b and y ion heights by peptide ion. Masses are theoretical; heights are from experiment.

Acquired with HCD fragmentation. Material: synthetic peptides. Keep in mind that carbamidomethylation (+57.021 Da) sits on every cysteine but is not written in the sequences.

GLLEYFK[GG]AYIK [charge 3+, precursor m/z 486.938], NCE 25
MZ=147.113|INT=190 y1
MZ=171.113|INT=330 b2
MZ=260.197|INT=120 y2
MZ=284.197|INT=100 b3
MZ=368.721|INT=110 y5^2+
MZ=413.239|INT=50 b4
MZ=423.260|INT=90 y3
MZ=442.255|INT=140 y6^2+
MZ=494.297|INT=310 y4
MZ=523.787|INT=509 y7^2+
MZ=588.308|INT=230 y8^2+
MZ=644.850|INT=999 y9^2+
MZ=736.435|INT=250 y5
MZ=883.504|INT=220 y6
MZ=1046.567|INT=480 y7
MZ=1175.609|INT=60 y8

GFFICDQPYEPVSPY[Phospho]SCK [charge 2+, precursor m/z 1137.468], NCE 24
MZ=352.166|INT=240 b3
MZ=394.175|INT=60 y3
MZ=465.250|INT=60 b4
MZ=625.280|INT=50 b5
MZ=734.258|INT=450 y5
MZ=740.307|INT=110 b6
MZ=821.290|INT=589 y6
MZ=868.366|INT=280 b7
MZ=905.347|INT=50 y14^2+
MZ=961.889|INT=100 y15^2+
MZ=1017.411|INT=999 y8
MZ=1035.423|INT=50 y16^2+
MZ=1128.482|INT=500 b9
MZ=1146.454|INT=60 y9
MZ=1257.525|INT=400 b10
MZ=1309.517|INT=40 y10
MZ=1406.570|INT=709 y11
MZ=1453.646|INT=220 b12
MZ=1540.678|INT=120 b13
MZ=1649.655|INT=50 y13

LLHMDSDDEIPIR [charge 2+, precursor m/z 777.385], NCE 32
MZ=175.119|INT=170 y1
MZ=227.175|INT=20 b2
MZ=288.203|INT=20 y2
MZ=364.234|INT=490 b3
MZ=385.256|INT=240 y3
MZ=495.275|INT=40 b4
MZ=498.340|INT=120 y4
MZ=610.302|INT=40 b5
MZ=627.382|INT=140 y5
MZ=664.301|INT=999 y11^2+
MZ=720.843|INT=90 y12^2+
MZ=742.409|INT=130 y6
MZ=812.361|INT=20 b7
MZ=857.436|INT=60 y7
MZ=927.388|INT=20 b8
MZ=944.468|INT=220 y8
MZ=1056.430|INT=70 b9
MZ=1059.495|INT=509 y9
MZ=1169.514|INT=30 b10
MZ=1190.536|INT=649 y10
MZ=1327.595|INT=110 y11

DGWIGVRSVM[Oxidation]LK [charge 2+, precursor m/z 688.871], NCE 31
MZ=147.113|INT=484 y1
MZ=260.197|INT=303 y2
MZ=359.135|INT=999 b3
MZ=407.232|INT=151 y3
MZ=453.266|INT=121 y8^2+
MZ=472.219|INT=91 b4
MZ=509.808|INT=242 y9^2+
MZ=529.241|INT=91 b5
MZ=559.277|INT=61 b10^2+
MZ=593.333|INT=30 y5
MZ=602.847|INT=242 y10^2+
MZ=631.358|INT=908 y11^2+
MZ=749.434|INT=121 y6
MZ=848.502|INT=182 y7
MZ=871.442|INT=91 b8
MZ=905.524|INT=818 y8
MZ=970.510|INT=272 b9
MZ=1018.608|INT=394 y9
MZ=1117.546|INT=454 b10
MZ=1230.630|INT=212 b11

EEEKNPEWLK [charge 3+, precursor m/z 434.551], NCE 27
MZ=147.113|INT=220 y1
MZ=259.092|INT=20 b2
MZ=260.197|INT=140 y2
MZ=336.689|INT=999 y5^2+
MZ=446.276|INT=370 y3
MZ=457.758|INT=80 y7^2+
MZ=522.280|INT=60 y8^2+
MZ=575.319|INT=110 y4
MZ=630.273|INT=10 b5
MZ=672.372|INT=190 y5
MZ=786.414|INT=40 y6

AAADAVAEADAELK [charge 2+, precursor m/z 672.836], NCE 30
MZ=143.081|INT=320 b2
MZ=147.113|INT=70 y1
MZ=214.119|INT=130 b3
MZ=260.197|INT=90 y2
MZ=329.146|INT=420 b4
MZ=389.239|INT=50 y3
MZ=400.183|INT=310 b5
MZ=460.277|INT=130 y4
MZ=499.251|INT=140 b6
MZ=570.288|INT=30 b7
MZ=575.304|INT=80 y5
MZ=646.341|INT=190 y6
MZ=699.331|INT=20 b8
MZ=775.383|INT=260 y7
MZ=846.420|INT=999 y8
MZ=945.489|INT=390 y9
MZ=1016.526|INT=170 y10
MZ=1131.553|INT=150 y11
MZ=1202.590|INT=90 y12

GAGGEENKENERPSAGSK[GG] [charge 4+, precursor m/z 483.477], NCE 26
MZ=129.066|INT=270 b2
MZ=186.087|INT=40 b3
MZ=243.109|INT=20 b4
MZ=261.156|INT=70 y1
MZ=348.188|INT=30 y2
MZ=405.209|INT=30 y3
MZ=473.241|INT=20 y8^2+
MZ=477.571|INT=30 y12^3+
MZ=563.599|INT=759 y14^3+
MZ=582.607|INT=999 y15^3+
MZ=601.614|INT=809 y16^3+
MZ=625.293|INT=20 y17^3+
MZ=658.831|INT=20 y11^2+
MZ=660.331|INT=20 y6
MZ=715.853|INT=20 y12^2+
MZ=728.327|INT=40 b14^2+
MZ=743.332|INT=30 b8
MZ=763.845|INT=20 b15^2+
MZ=844.895|INT=170 y14^2+
MZ=873.406|INT=20 y15^2+